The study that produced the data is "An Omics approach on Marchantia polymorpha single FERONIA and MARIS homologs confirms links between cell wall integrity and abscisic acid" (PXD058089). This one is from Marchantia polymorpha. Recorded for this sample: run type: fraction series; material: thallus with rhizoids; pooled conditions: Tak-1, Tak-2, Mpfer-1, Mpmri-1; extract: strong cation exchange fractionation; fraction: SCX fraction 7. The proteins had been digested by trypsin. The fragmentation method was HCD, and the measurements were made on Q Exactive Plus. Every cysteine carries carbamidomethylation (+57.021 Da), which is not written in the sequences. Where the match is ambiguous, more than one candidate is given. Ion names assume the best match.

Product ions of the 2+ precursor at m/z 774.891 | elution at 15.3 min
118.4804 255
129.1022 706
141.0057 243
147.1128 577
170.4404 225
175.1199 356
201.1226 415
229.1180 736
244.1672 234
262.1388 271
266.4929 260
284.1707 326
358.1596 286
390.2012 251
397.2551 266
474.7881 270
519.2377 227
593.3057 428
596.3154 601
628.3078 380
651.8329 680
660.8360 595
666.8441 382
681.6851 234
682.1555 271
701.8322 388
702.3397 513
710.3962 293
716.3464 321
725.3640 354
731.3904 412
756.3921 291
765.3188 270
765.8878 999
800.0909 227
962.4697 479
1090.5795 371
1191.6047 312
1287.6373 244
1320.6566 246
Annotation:
y1-H2O	129.1022
y1	147.1128
a2	201.1226
b2	229.1180
y2	262.1388
b3	358.1596
y4	390.2012
y5	519.2377
y11^2+	596.3154
y12-H2O^2+	651.8329
y12^2+	660.8360
b13^2+	701.8322
b6	702.3397
y13-H2O^2+	716.3464
y13^2+	725.3640
parent-H2O^2+	765.8878
y9	962.4697
y10	1090.5795
y11	1191.6047
b12	1287.6373
y12	1320.6566
Best match: VEETKDSLKEGADK (99%)
Calculated mass: 1547.7679 Da | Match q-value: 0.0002 | From protein: Uncharacterized protein (AXG93_638s1160, A0A176W525) | Residues: 146-159 | Organism: Marchantia polymorpha | Neutral mass: 1547.767 Da